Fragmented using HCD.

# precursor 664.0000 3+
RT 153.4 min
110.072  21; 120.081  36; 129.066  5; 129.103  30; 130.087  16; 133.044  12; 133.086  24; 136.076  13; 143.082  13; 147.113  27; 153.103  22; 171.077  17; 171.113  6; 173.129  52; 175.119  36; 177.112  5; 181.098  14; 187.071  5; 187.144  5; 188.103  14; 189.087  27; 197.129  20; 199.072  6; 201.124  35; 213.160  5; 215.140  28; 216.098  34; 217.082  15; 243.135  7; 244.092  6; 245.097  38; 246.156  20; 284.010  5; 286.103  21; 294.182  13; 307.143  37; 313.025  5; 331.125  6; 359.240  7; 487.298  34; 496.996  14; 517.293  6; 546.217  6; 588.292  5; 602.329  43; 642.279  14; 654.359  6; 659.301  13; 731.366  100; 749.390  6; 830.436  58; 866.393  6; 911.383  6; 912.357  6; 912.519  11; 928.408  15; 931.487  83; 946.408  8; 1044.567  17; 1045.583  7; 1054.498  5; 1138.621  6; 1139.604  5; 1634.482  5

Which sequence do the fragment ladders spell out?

The precursor ion (m/z 664.0000, charge 3+) has a neutral mass of 1988.978 Da.

The y series is read from the C-terminus and starts from water plus a proton (19.018):
y1 175.119: +156.101 = R
y2 246.156: +71.037 = A
y3 359.240: +113.084 = L/I
y4 487.298: +128.058 = Q
y5 602.329: +115.031 = D
y6 731.366: +129.037 = E
y7 830.436: +99.070 = V
y8 931.487: +101.051 = T
y9 1044.567: +113.080 = L/I
Last y -> MH+ (whole peptide): 945.42 = a gap of unknown composition

Reading the b ions from the N-terminus, with a proton (1.007) as the start:
b2 216.098: +215.091 = a mass that would fit N + T, or Q + S
b3 331.125: +115.027 = D
b5 546.217: +215.092 = a mass that would fit N + T, or Q + S
b6 659.301: +113.084 = L/I
b 946.408: +287.107 = a mass that would fit T + W

Partial sequence: <215.091>D<215.092>L<287.107>LTVEDQLAR. Leu and Ile weigh the same, so both are written L.

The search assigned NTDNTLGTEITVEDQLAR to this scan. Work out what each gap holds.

215.091 Da is NT, whose residues add up to 215.091.
215.092 Da is NT, whose residues add up to 215.091.
287.107 Da is GTE, whose residues add up to 287.112.
The peptide's calculated mass is 1988.965 Da.

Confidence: very high
Assignments:
171.113: int. LG
173.129: int. TV-CO
175.119: y1
187.144: int. TL-CO
188.103: a2
189.087: int. TD-CO
197.129: int. TL-H2O
199.072: b2-NH3
201.124: int. TV
215.140: int. TL
216.098: b2
217.082: int. TD
243.135: int. EI
244.092: int. DQ
246.156: y2
331.125: b3
359.240: y3
487.298: y4
546.217: b5
602.329: y5
642.279: b6-NH3
659.301: b6
731.366: y6
830.436: y7
928.408: b9-H2O
931.487: y8
946.408: b9
1044.567: y9